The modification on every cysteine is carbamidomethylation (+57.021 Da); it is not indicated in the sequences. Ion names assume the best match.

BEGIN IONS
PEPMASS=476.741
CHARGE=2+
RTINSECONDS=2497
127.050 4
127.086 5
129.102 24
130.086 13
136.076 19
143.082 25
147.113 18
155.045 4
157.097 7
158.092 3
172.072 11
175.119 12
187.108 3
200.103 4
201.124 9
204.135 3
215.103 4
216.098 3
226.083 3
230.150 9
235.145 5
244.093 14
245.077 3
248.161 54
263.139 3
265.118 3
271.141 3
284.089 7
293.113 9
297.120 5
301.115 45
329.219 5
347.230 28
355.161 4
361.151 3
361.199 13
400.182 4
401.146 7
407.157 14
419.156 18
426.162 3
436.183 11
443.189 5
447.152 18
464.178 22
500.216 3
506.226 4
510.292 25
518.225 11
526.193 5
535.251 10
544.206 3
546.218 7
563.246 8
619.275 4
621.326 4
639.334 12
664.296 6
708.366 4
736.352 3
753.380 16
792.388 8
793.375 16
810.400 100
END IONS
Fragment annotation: 147.113 [y1+]; 248.161 [y2+]; 347.230 [y3+]; 510.292 [y4+]; 639.334 [y5+]; 753.380 [y6+]; 810.400 [y7+]; 143.082 [b1+]; 200.103 [b2+]; 443.189 [b4+]; 129.102 [y1-H2O+]; 130.086 [y1-NH3+]; 230.150 [y2-H2O+]; 329.219 [y3-H2O+]; 621.326 [y5-H2O+]; 736.352 [y6-NH3+]; 792.388 [y7-H2O+]; 793.375 [y7-NH3+]; 297.120 [b3-NH3+]; 426.162 [b4-NH3+]; 172.072 [int GN]; 201.124 [int VT]; 216.098 [int NE-CO]; 226.083 [int NE-H2O]; 235.145 [int YV-CO]; 244.093 [int NE]; 263.139 [int YV]; 265.118 [int EY-CO]; 293.113 [int EY]; 301.115 [int GNE]; 407.157 [int NEY]; 464.178 [int GNEY]; 506.226 [int NEYV]; 136.076 [Imm-Y]
Best candidate: (carb)-VGNEYVTK, 99%
Modified residues: carbamylation on the N-terminus; Intensity explained: 73%; Bonds covered: 7 of 7; Observed mass: 951.467 Da

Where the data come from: Source species: Homo sapiens. Experimental condition: clinical group: histologically normal; time: fetal; material: heart; extract: basic reversed-phase peptide fractionation; method: basic reversed-phase fractionation, LTQ Orbitrap Elite; fraction: 02. The protease here was trypsin. How were the ions fragmented? By HCD.